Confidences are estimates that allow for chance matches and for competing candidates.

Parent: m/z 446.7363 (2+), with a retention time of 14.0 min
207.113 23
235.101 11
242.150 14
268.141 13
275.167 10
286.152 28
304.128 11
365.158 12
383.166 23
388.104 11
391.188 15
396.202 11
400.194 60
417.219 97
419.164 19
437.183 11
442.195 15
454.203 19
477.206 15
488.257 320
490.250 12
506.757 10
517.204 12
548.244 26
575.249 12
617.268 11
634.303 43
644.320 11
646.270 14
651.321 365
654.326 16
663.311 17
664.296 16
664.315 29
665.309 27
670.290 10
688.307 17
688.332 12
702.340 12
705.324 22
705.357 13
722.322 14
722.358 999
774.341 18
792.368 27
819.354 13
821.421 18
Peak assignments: 242.150 is b3; 286.152 is y2-NH3; 400.194 is y3-NH3; 417.219 is y3; 477.206 is int. YANQ; 488.257 is y4; 651.321 is y5; 705.324 is y6-NH3; 722.358 is y6; 821.421 is y7
Peptide: AVAYANQR
Certainty: confident, 99%
Modifications: none; Precursor mass error: +2.0 ppm; Backbone bonds with an ion: 5 of 7; Protein: ATP-dependent clp protease ATP-binding subunit ClpA (clpA, A0A0H3C9D6); Order not fixed by the main ion series: N6-R8

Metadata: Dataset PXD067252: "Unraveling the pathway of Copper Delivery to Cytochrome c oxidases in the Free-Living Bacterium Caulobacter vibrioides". The origin of the sample is Caulobacter vibrioides NA1000. Protein digestion was performed with trypsin. The mass spectrometer was timsTOF Pro.